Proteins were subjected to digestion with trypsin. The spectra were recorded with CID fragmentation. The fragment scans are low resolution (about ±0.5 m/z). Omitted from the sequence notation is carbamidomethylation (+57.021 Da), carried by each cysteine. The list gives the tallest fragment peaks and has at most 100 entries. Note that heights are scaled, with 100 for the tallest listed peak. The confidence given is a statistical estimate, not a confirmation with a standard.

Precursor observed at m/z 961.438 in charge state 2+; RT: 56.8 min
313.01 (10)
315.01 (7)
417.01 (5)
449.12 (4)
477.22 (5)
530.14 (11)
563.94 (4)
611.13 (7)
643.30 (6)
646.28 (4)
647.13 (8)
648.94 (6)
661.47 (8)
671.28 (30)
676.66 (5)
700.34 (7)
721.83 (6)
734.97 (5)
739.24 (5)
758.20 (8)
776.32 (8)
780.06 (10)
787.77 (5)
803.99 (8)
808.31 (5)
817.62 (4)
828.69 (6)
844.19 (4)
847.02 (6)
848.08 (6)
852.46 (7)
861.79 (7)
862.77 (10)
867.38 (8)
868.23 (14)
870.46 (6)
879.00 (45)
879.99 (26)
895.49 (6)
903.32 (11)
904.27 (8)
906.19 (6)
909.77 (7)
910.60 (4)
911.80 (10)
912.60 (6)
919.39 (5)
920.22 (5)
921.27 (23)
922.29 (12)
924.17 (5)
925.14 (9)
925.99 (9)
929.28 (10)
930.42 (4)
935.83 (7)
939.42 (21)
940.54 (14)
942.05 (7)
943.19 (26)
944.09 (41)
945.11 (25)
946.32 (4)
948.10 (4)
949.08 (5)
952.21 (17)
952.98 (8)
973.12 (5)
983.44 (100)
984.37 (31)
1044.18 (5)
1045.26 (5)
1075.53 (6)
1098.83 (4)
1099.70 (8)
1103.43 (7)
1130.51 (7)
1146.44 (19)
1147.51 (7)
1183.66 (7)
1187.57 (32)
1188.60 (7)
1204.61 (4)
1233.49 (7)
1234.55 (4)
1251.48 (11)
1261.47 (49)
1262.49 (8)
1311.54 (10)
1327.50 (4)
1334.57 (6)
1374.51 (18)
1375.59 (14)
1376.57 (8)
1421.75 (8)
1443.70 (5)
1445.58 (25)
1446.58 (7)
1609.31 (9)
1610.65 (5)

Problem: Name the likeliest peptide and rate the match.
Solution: LSYIALDYDQEM[+15.9949]ETSK, probability 0.99

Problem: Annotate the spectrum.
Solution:
y8 983.44
y10 1261.47
y8 isotope 984.37
y12 1445.58
b8 939.42
y9 1146.44
y11 1374.51
parent-H2O++ 952.21
y11 isotope 1375.59
y7 868.23
b8 isotope 940.54
b5-H2O 530.14
b11 1311.54
y13++ 780.06
b6 661.47
y10 isotope 1262.49
b7 776.32
y12 isotope 1446.58
y9 isotope 1147.51
y5 611.13
b6-H2O 643.30
b4 477.22

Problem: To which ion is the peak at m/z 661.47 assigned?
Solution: Ion: b6. m/z: 661.47. Corresponds to the first 6 residues (LSYIAL), charge 1+.

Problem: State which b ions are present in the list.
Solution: b4, b6, b7, b8 and b11.

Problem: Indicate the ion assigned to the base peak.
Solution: The ion y8 gives the peak at m/z 983.44; it corresponds to the last 8 residues (DQEMETSK), charge 1+.